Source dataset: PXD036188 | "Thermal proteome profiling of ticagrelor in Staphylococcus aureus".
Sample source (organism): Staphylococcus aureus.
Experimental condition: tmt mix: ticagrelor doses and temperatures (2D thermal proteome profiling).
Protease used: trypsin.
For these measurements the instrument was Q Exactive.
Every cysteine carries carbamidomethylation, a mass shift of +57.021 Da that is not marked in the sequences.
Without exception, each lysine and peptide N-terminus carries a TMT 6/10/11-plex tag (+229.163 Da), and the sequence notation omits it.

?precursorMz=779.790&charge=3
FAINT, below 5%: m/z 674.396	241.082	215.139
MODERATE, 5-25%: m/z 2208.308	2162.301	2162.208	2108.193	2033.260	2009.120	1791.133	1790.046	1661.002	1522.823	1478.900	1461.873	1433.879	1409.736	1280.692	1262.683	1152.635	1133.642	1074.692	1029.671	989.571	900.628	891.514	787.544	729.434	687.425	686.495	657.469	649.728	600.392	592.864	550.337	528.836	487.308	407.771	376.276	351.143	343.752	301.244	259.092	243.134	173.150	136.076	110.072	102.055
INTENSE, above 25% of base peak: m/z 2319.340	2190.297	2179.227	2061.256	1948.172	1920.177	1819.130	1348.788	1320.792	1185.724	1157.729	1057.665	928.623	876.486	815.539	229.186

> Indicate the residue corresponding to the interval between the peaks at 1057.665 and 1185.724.
It works out to 128.059, which fits glutamine (Q) (residue mass 128.059).

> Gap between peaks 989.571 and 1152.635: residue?
gap=163.064; residue=tyrosine (Y); residue mass=163.063

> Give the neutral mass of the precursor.
A neutral mass of 2336.348 Da follows from (m/z − 1.00728) × 3.

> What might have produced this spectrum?
VKEIEQYIKELEE
Match probability: 99%

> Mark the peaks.
- y5+, 876.486
- y6+ +I, 989.571
- y7+ +Y, 1152.635
- y8+ +Q, 1280.692
- y9+ +E, 1409.736
- y10+ +I, 1522.823
- y12+ +KE, 2009.120
- b2+ +VK, 686.495
- b2++, 343.752
- b3+ +E, 815.539
- b4+ +I, 928.623
- b5+ +E, 1057.665
- b6+ +Q, 1185.724
- b7+ +Y, 1348.788
- b8+ +I, 1461.873
- b9+ +K, 1819.130
- b10+ +E, 1948.172
- b11+ +L, 2061.256
- b12+ +E, 2190.297
- y2-H2O+, 259.092
- y8-H2O+, 1262.683
- a1+, 301.244
- a3+, 787.544
- a4+, 900.628
- a5+, 1029.671
- a6+, 1157.729
- a7+, 1320.792
- a8+, 1433.879
- a9+, 1791.133
- a10+, 1920.177
- a11+, 2033.260
- a12+, 2162.301
- int. EI-CO, 215.139
- int. EI, 243.134
- int. KE, 487.308
- int. KEI, 600.392
- int. KEIE, 729.434
- immonium E, 102.055
- immonium Y, 136.076